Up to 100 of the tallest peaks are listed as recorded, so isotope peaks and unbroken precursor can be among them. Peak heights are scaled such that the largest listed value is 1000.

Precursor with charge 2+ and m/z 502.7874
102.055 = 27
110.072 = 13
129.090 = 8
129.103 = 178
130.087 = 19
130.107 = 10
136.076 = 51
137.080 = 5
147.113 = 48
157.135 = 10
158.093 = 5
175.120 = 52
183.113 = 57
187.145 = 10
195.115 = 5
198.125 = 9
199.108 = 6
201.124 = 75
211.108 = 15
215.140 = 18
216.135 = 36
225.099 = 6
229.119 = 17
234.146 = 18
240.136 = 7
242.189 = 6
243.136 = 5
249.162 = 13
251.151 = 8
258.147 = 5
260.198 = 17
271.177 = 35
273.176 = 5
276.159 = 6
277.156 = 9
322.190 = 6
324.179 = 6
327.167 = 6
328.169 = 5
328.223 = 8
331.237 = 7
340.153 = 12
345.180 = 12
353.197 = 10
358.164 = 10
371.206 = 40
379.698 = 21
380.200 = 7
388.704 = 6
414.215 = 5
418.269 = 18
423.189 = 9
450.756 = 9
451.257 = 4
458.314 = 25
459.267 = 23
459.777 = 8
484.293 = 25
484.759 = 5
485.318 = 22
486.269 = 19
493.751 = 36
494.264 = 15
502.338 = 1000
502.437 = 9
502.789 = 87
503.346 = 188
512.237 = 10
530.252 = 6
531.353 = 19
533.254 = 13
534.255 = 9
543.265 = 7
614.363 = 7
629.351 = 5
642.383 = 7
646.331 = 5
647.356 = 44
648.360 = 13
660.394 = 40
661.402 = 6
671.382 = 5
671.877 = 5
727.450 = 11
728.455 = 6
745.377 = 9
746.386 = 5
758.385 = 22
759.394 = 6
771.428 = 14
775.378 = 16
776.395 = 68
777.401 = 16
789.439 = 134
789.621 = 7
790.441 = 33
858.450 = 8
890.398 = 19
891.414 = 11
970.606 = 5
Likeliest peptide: SKEEISALK
ID confidence: high
PTMs: none; Calculated monoisotopic mass: 1003.5550 Da; Error: +5.2 ppm; Bond coverage: 8 of 8; Protein match: formylmethanofuran dehydrogenase (fmdC, Q6LZW3); Protein's organism: Methanococcus maripaludis; Neutral mass: 1003.560 Da
What each peak is:
147.11: y1
260.20: y2
331.24: y3
418.27: y4
531.35: y5
660.39: y6
789.44: y7
459.27: y8^2
216.14: b2
345.18: b3
745.38: b7
129.10: y1-H2O
130.09: y1-NH3
242.19: y2-H2O
201.12: y4-NH3^2
642.38: y6-H2O
322.19: y6-NH3^2
771.43: y7-H2O
450.76: y8-NH3^2
198.13: b2-H2O
199.11: b2-NH3
327.17: b3-H2O
502.79: prec^2
102.06: imm E
130.11: y1-H2O 13C
451.26: y8-NH3^2 13C
661.40: y6 13C
746.39: b7 13C
790.44: y7 13C

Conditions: Species listed for the study: Nitratidesulfovibrio vulgaris str. Hildenborough and Methanococcus maripaludis S2. The sample: material: whole cells; medium: CCMA medium, anaerobic, 37 °C; time: stationary phase. Digestion of the proteins employed trypsin. For these measurements the instrument was Orbitrap Exploris 480 and fragmentation was done by HCD.